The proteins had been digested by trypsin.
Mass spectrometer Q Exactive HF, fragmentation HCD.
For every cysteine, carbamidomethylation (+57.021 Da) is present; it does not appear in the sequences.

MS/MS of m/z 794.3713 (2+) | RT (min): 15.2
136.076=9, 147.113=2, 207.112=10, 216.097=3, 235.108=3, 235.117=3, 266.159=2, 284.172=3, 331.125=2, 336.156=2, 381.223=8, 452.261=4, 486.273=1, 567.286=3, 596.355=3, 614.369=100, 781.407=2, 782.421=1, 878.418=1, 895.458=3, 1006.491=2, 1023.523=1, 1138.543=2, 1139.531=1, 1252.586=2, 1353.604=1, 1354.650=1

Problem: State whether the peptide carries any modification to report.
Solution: Modifications to report: none.

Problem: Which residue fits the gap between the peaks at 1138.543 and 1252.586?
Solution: Gap 114.043: asparagine (N), residue mass 114.043.

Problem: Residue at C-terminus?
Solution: Lysine (K).

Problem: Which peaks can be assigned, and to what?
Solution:
* 147.113 = y1
* 284.172 = y2
* 381.223 = y3
* 452.261 = y4
* 567.286 = y5
* 781.407 = y7
* 895.458 = y8
* 1023.523 = y9
* 1138.543 = y10
* 1252.586 = y11
* 235.108 = b2
* 336.156 = b3
* 266.159 = y2-18
* 1006.491 = y9-17
* 207.112 = a2
* 331.125 = internal TND
* 136.076 = Imm-Y

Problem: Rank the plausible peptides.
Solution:
#1 AYTNDQNTLDAPHK	high